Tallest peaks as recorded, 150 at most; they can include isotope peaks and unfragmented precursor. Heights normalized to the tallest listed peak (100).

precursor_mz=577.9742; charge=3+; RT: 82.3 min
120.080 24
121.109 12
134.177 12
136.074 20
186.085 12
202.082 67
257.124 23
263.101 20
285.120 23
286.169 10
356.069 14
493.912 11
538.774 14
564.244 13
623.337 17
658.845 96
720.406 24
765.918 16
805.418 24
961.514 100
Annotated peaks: 564.244 y4, 805.418 y6 +LK, 961.514 y8 +GV, 623.337 y11^2 +NAV, 658.845 y12^2 +A, 765.918 y14^2 +TL, 202.082 b2 +SN, 285.120 b3-18, 186.085 int. AN, 257.124 int. ANA
Top candidate: SNTLANAVGVLKEEMR (90%)
Calculated mass: 1730.8985 Da; Mass error: +1.3 ppm; Protein's organism: Bacillus subtilis; Order taken from the database: S1-N2, T3-L4, N6-V8, G9-V10, L11-K12, E13-R16

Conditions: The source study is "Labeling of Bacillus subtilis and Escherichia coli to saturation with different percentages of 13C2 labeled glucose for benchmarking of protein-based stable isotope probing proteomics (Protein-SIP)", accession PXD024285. Species listed for the study: Escherichia coli and Bacillus subtilis subsp. subtilis 6051-HGW. Benchmark for protein-based stable isotope probing: Escherichia coli and Bacillus subtilis pure cultures were grown to saturation labeling with glucose in which 0 to 10% was replaced by single-carbon labeled 13C2 glucose (eight levels, triplicate cultures). Proteomes were measured to test algorithms estimating 13C content of peptides. Experimental condition: strain: ATCC 6051; material: cells; medium: Bacillus minimal medium with glucose; treatment: glucose-2-13C labeling; dose: 0% 13C2 glucose (natural abundance). Protein digestion was performed with trypsin. Spectra from Q Exactive Plus, fragmentation method HCD.